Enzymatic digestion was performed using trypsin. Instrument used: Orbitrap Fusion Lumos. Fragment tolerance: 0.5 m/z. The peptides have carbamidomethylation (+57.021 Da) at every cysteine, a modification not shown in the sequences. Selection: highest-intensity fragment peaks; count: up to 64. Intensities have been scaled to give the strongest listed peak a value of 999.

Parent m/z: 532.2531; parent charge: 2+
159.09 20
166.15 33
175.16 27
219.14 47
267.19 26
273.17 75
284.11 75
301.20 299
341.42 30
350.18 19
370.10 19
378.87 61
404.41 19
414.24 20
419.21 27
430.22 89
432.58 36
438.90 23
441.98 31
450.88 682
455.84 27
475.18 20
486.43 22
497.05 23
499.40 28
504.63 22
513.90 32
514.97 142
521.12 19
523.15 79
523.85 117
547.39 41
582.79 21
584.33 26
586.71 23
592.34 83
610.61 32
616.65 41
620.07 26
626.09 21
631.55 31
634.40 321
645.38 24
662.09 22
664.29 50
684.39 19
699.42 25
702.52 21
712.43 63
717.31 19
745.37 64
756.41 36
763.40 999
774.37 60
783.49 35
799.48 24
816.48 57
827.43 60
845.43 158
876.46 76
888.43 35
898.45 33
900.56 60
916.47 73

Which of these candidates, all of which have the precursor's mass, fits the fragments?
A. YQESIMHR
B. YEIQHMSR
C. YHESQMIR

Final answer: C, YHESQMIR. b and y ion matches: 3 for A, 3 for B and 10 for C.

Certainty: very high, 99%
What each peak is: y1 +R (175.16), y3 +MI (419.21), y4 +Q (547.39), y5 +S (634.40), y6 +E (763.40), y7 +H (900.56), y7^2 (450.88), b2 +YH (301.20), b3 +E (430.22), b5 +SQ (645.38), y6-H2O (745.37), a2 (273.17)